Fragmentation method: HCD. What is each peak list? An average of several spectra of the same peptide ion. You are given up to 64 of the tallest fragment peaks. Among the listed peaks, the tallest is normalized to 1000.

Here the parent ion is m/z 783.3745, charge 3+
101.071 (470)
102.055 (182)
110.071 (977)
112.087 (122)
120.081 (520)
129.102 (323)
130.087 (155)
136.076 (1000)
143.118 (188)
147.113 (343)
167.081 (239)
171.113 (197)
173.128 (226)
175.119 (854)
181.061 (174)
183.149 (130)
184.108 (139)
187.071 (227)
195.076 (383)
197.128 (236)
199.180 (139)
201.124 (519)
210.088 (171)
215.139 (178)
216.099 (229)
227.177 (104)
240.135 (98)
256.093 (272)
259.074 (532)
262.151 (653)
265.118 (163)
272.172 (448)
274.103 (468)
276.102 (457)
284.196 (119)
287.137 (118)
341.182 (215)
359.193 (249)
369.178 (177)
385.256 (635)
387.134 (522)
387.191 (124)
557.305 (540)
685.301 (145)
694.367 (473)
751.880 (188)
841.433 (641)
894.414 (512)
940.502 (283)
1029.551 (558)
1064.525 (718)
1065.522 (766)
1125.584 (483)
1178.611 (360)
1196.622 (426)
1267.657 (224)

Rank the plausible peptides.
QM[Oxidation]QIGEYTNAAGQVFHGDIPR, confident

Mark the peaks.
y1 (175.12) | y2 (272.17) | y3 (385.26) | y5 (557.31) | y6 (694.37) | y7 (841.43) | y8 (940.50) | y10 (1125.58) | y11 (1196.62) | y12 (1267.66) | b2 (276.10) | y11-H2O (1178.61) | b2-NH3 (259.07) | b3-NH3 (387.13) | b6-H2O (685.30) | a1 (101.07) | internal-IG-CO (143.12) | internal-IG (171.11) | internal-GE (187.07) | internal-TN (216.10) | internal-YT (265.12) | internal-TNA (287.14) | immonium E (102.06) | immonium H (110.07) | immonium R-NH3 (112.09) | immonium F (120.08) | immonium Y (136.08)

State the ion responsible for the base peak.
m/z 136.076 is identified as immonium Y, representing the immonium ion of tyrosine.

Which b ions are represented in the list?
b2.

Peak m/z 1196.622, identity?
The annotation at m/z 1196.622 is y11, which stands for the last 11 residues (AGQVFHGDIPR), charge 1+.